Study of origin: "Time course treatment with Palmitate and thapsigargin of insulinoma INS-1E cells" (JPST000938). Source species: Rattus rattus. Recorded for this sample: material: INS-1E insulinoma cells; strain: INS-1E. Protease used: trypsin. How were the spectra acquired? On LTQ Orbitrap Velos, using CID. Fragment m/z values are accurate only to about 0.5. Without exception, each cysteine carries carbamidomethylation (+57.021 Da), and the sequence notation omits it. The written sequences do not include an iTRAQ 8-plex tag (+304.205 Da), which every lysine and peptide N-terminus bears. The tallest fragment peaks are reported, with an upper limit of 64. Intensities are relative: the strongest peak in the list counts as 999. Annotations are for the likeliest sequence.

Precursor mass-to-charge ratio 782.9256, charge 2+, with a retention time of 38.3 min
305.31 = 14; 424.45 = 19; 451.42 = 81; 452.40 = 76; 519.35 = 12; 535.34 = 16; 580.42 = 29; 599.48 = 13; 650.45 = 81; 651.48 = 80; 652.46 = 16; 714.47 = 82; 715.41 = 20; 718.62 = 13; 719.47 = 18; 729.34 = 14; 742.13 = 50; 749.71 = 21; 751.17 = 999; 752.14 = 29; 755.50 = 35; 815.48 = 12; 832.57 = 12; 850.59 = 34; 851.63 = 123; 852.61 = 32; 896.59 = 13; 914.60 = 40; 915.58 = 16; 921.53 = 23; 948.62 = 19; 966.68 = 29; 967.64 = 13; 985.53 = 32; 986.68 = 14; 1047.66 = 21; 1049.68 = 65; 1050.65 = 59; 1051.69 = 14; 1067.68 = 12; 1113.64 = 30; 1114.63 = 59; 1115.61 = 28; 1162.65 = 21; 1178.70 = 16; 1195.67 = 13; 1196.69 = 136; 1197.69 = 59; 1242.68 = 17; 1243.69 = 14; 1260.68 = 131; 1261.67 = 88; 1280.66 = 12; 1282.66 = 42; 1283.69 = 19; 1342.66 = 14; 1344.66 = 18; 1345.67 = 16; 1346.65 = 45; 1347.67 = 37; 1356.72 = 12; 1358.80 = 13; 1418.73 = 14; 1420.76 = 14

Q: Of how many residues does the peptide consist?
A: The peptide is 8 residues long.

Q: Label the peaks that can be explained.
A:
451.42	y1 +K
580.42	y2 +E
651.48	y3 +A
851.63	y5 +TV
966.68	y6 +D
1113.64	y7 +M[+15.9949]
452.40	b1 +F
714.47	b3 +M[+15.9949]D
815.48	b4 +T
914.60	b5 +V
985.53	b6 +A
1114.63	b7 +E
652.46	y3+i
715.41	b3+i
852.61	y5+i
915.58	b5+i
986.68	b6+i
1115.61	b7+i

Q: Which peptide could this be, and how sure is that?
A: FM[+15.9949]DTVAEK
Assignment confidence: 99%